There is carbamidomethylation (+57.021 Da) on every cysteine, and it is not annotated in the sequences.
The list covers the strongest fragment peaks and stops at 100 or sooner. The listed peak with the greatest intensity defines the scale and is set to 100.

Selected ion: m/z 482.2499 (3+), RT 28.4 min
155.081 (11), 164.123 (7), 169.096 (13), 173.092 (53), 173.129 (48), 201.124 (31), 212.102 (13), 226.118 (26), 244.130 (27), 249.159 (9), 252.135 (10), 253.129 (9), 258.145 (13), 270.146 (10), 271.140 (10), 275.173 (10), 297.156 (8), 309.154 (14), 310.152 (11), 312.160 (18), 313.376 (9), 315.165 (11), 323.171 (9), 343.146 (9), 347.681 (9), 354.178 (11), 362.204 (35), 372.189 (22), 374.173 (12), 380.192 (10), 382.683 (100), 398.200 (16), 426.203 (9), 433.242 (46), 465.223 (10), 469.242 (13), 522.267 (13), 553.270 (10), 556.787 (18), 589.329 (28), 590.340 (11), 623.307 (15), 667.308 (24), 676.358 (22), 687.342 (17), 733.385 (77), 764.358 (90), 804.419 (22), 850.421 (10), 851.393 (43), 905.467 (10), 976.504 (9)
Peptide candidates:
1. TAAAGPATAGSGVASQK (confidence 0.99)
Calculated mass: 1443.7318 Da
Precursor mass error: -2.7 ppm
Explained intensity: 51%
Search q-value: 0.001
Source protein: Hyaluronan/mRNA-binding protein domain-containing protein (RvY_11063-1, A0A1D1VHB1)
Position in protein: 67-83
Species: Ramazzottius varieornatus
Residues whose order the peaks leave open: T1-A2, G12-V13, Q16-K17
Interpreted peaks: [(275.17, "y2"), (362.20, "y3"), (433.24, "y4"), (589.33, "y6"), (676.36, "y7"), (733.39, "y8"), (804.42, "y9"), (905.47, "y10"), (976.50, "y11"), (173.09, "b2"), (244.13, "b3"), (315.17, "b4"), (372.19, "b5"), (469.24, "b6"), (258.15, "y2-NH3"), (556.79, "y13-H2O²⁺"), (155.08, "b2-H2O"), (226.12, "b3-H2O"), (297.16, "b4-H2O"), (354.18, "b5-H2O"), (522.27, "b7-H2O"), (623.31, "b8-H2O"), (169.10, "internal-PA"), (252.14, "internal-PAT-H2O"), (270.15, "internal-PAT"), (271.14, "internal-AAAG"), (398.20, "internal-PATAG")]

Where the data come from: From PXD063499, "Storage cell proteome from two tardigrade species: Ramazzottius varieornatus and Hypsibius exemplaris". The study's record names Ramazzottius varieornatus and Hypsibius exemplaris. Recorded for this sample: material: storage cells; treatment: starved 48 h. Proteolytic enzyme: trypsin. MS2 spectra: HCD, acquired on Orbitrap Exploris 480.